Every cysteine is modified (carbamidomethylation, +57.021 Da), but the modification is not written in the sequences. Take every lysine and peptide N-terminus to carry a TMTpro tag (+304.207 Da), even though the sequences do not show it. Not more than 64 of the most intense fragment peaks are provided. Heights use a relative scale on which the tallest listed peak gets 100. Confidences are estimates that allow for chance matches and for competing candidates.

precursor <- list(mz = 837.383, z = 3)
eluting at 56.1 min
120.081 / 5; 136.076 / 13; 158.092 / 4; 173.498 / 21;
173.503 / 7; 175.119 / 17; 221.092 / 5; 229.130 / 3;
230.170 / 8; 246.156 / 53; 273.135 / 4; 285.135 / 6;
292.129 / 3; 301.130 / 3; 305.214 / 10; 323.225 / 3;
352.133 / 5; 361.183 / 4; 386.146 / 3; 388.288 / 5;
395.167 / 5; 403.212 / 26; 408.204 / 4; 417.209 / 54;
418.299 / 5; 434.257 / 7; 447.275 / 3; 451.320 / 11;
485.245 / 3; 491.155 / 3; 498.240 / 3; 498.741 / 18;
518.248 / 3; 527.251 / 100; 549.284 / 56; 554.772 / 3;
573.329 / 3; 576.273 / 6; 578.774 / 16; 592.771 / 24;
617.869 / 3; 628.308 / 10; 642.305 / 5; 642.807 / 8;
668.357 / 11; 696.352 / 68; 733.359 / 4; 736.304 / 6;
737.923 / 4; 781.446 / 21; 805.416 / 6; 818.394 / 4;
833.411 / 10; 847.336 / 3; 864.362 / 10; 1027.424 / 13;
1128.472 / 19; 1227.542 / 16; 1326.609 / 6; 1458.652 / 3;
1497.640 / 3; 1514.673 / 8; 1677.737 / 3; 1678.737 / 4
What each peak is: 175.12 (y1 +R); 246.16 (y2 +A); 361.18 (y3 +D); 576.27 (y5 +NT); 736.30 (y6 +C); 864.36 (y7 +Q); 1027.42 (y8 +Y); 1128.47 (y9 +T); 1227.54 (y10 +V); 1326.61 (y11 +V); 1514.67 (y13 +GM); 1677.74 (y14 +Y); 434.26 (b1 +E); 549.28 (b2 +D); 696.35 (b3 +F); 833.41 (b4 +H); 417.21 (b4++); 498.74 (b5++ +Y); 527.25 (b6++ +G); 592.77 (b7++ +M); 642.31 (b8++ +V); 158.09 (y1-NH3); 229.13 (y2-NH3); 847.34 (y7-NH3); 1497.64 (y13-NH3); 408.20 (b4-H2O++); 518.25 (b6-H2O++); 733.36 (b10-H2O++); 668.36 (a3); 805.42 (a4); 221.09 (internal YG); 273.14 (internal HY-CO); 285.14 (internal FH); 292.13 (internal YQ); 301.13 (internal HY); 352.13 (internal YGM); 491.16 (internal CNTD); 120.08 (F immonium); 136.08 (Y immonium); 305.21 (tag ion); 642.81 (b8++ iso1); 1678.74 (y14 iso1)
Call: EDFHYGMVVTYQCNTDAR (near certain, 99%)
PTMs: only the fixed ones; Formula: C102[13C]7H161N27[15N]2O35S2; Backbone bonds with an ion: 16 of 17; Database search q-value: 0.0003; Order not fixed by the main ion series: N14-T15

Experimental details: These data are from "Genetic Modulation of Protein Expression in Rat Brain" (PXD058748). Species sampled: Rattus norvegicus. Sample conditions: material: whole brain. Peptides were generated by digestion with trypsin. Fragment spectra were generated by HCD and measured on Orbitrap Fusion.